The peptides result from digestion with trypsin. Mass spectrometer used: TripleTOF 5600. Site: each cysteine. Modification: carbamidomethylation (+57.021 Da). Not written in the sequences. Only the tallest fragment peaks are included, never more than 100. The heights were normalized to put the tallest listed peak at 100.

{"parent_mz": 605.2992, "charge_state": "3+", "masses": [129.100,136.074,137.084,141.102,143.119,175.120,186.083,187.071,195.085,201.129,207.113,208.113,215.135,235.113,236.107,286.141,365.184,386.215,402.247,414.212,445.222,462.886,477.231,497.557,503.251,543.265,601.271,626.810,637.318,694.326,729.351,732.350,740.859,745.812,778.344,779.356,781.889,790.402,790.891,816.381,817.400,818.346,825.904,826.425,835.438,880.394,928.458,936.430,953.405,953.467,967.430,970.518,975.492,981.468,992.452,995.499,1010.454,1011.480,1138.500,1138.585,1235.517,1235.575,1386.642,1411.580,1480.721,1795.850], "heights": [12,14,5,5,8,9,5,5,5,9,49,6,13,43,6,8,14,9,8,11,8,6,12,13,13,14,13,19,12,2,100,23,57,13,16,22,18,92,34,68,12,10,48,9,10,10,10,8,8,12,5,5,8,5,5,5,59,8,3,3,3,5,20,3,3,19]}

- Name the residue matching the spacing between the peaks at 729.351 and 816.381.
  The observed gap, 87.030, agrees with the residue mass of serine (S), 87.032.

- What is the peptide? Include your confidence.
  YAVDLNKGHSPEEAQR - 99%

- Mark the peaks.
  729.351 is y6; 790.402 is y14²⁺; 816.381 is y7; 1010.454 is y9; 740.859 is y13²⁺; 207.113 is a2; 825.904 is y15²⁺; 732.350 is y13-NH3²⁺; 626.810 is y11²⁺; 781.889 is y14-NH3²⁺; 136.074 is imm(Y); 365.184 is y6²⁺; 543.265 is b10²⁺; 503.251 is y4; 477.231 is y8²⁺; 817.400 is y15-NH3²⁺; 175.120 is y1; 286.141 is internal-AVD; 936.430 is y8-NH3; 195.085 is internal-GH; 981.468 is b9-NH3; 992.452 is y9-H2O; 1235.575 is y11-NH3; 1480.721 is y13

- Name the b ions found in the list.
  b10.

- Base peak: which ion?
  m/z 729.351: y6, the last 6 residues (PEEAQR), charge 1+.